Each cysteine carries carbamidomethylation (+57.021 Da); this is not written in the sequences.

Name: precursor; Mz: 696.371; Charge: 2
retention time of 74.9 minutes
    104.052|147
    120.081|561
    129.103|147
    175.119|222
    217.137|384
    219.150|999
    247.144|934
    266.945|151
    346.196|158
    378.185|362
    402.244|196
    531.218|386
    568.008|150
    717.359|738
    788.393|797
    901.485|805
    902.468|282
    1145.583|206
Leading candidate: FVMLLAGEENIR [99%]
Theoretical neutral mass: 1390.7279 Da | Explained intensity: 78% | Bonds covered: 7 of 11 | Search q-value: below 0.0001 | From protein: Aspartate--tRNA ligase (aspS, Q04I59) | Residues: 533-544 | Observed mass: 1390.727 Da
What each peak is: 219.150 is a2 | 247.144 is b2 | 901.485 is y8 | 788.393 is y7 | 717.359 is y6 | 120.081 is immonium F | 378.185 is b3 | 175.119 is y1 | 1145.583 is y10 | 402.244 is y3 | 104.052 is immonium M

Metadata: Species listed for the study: Streptococcus pneumoniae TIGR4 and Streptococcus pneumoniae D39. Filtered lysates separated on Superdex 75 SEC; fractions 4-5 concentrated (10 kDa cutoff), run on 12% SDS-PAGE, Coomassie-stained bands excised and trypsin-digested; LC-MS/MS on Q Exactive HF. Recorded for this sample: strain: TIGR4; genotype: wild type; material: cell lysate; extract: size-exclusion fractions 4-5, >10 kDa, SDS-PAGE band. Protein cleavage by trypsin. Instrument: Q Exactive HF.